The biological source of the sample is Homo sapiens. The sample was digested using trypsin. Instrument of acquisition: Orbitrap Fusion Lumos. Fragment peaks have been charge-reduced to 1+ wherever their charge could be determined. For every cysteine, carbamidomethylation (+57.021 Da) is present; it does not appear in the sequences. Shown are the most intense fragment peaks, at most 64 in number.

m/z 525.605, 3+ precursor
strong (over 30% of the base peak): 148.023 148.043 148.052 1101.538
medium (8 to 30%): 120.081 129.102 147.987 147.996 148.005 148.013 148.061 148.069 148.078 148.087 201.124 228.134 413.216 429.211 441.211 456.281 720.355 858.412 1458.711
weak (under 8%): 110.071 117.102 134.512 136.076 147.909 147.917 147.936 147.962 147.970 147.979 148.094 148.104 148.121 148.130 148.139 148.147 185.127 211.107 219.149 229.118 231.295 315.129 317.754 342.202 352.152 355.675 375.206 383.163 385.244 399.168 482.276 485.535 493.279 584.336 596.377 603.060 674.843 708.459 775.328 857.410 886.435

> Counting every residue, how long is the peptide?
13 residues.

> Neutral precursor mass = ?
Take the m/z, subtract 1.00728, multiply what remains by 3, and you get 1573.793 Da.

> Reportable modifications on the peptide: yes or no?
Yes. Reportable: a heavy SILAC label on R13.

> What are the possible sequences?
VQFVPFHSDLGYR[+10.0083]
Estimated probability: 0.99

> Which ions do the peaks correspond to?
185.13 is y(1); 720.36 is y(6); 857.41 is y(7); 429.21 is y(7)^2+; 1101.54 is y(9); 228.13 is b(2); 375.21 is b(3); 1458.71 is y(12)-NH3; 211.11 is b(2)-NH3; 110.07 is immonium H; 120.08 is immonium F; 136.08 is immonium Y

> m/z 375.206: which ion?
You are looking at b(3) at m/z 375.206, which corresponds to the first 3 residues (VQF), charge 1+.